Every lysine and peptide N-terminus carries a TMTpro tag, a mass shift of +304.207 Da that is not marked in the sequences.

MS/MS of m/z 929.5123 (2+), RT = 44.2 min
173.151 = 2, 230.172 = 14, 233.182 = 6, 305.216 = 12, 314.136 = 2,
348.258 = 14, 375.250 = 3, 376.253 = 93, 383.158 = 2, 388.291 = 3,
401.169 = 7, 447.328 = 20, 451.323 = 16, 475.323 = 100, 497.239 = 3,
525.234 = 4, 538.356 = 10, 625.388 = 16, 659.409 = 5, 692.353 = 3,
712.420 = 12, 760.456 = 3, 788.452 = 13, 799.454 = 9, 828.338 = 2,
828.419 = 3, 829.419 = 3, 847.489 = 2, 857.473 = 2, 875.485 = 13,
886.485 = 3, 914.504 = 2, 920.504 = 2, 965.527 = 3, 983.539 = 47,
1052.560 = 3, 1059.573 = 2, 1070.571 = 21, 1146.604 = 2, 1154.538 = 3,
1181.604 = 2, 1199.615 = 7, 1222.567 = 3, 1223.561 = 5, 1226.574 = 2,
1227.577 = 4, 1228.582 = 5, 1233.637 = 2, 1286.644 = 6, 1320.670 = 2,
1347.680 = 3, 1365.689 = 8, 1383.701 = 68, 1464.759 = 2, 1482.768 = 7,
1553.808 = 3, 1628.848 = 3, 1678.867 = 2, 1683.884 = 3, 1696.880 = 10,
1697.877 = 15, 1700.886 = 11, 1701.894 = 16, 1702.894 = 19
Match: AVPSESPSSSSSK [99%]
Chemical formula: C66[13C]14H134N16[15N]4O29 | Monoisotopic mass: 1856.9977 Da
Assigned peaks:
475.323  b2
376.253  b1
1383.701  y11
983.539  y7
1070.571  y8
447.328  a2
625.388  y3
451.323  y1
348.258  a1
875.485  b6
788.452  b5
712.420  y4
305.216  intact tag
538.356  y2
799.454  y5
1365.689  y11-18
1199.615  y9
1482.768  y12
401.169  internal PSES
1286.644  y10
659.409  b4
692.353  y11^2
760.456  a5
1052.560  y8-18
886.485  y6
965.527  y7-18
857.473  b6-18
920.504  p-18^2
1181.604  y9-18
1059.573  b8
847.489  a6
1146.604  b9
1464.759  y12-18
1320.670  b11
314.136  internal PSE
1233.637  b10

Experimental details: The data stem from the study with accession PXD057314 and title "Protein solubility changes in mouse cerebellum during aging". Species: Mus musculus. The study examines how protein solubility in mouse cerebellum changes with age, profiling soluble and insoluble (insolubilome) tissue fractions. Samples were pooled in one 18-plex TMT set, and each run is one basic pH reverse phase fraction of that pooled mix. The sample: run type: fraction series; material: cerebellum; fraction: 64. Protein digestion was performed with trypsin. Peptides were fragmented with HCD and the spectra were recorded on Orbitrap Exploris 480.